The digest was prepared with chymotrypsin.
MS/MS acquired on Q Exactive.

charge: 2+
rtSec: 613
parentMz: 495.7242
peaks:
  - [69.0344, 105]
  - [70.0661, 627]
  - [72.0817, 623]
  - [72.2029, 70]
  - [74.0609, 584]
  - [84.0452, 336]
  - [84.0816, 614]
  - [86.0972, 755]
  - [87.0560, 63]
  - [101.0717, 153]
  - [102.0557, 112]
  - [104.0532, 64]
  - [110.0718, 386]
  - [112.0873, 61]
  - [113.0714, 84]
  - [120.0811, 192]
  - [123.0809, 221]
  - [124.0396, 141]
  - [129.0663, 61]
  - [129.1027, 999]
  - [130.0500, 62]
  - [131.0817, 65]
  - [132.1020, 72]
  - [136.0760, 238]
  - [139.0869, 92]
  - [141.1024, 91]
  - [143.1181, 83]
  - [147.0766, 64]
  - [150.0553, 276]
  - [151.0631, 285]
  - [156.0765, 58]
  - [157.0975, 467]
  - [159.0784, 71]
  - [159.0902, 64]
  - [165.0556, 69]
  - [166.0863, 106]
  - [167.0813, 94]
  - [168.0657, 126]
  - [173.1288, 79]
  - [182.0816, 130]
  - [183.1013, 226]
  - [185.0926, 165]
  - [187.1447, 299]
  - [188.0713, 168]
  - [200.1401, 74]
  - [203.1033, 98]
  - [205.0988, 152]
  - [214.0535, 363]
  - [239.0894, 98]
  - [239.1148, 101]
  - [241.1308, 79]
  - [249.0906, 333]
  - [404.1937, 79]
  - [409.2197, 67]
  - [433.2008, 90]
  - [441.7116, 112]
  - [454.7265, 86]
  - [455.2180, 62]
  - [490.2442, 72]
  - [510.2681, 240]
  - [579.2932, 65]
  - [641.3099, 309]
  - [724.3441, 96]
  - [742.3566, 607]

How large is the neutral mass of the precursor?
The expression (m/z − 1.00728) × 2 evaluates to 989.434 Da.

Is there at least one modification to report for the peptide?
Modified: yes (oxidation on M2).

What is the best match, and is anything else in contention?
  TM(ox)TMTRAY	very strong

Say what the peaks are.
a1+ (74.0609), imm M (104.0532), imm R-NH3 (112.0873), imm Y (136.0760), y1+ (182.0816), b2-CH4SO+ (185.0926), b2+ (249.0906), y3+ (409.2197), internal TMTR (490.2442), y4+ (510.2681), y5+ (641.3099), y6-H2O+ (724.3441), y6+ (742.3566)

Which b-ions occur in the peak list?
b2.

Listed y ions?
y1, y3, y4, y5 and y6.

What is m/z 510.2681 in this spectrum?
m/z: 510.2681 | Ion: y4+ | Description: the last 4 residues (TRAY), charge 1+

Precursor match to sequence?
The theoretical m/z is 495.7228, which gives an error of +2.8 ppm.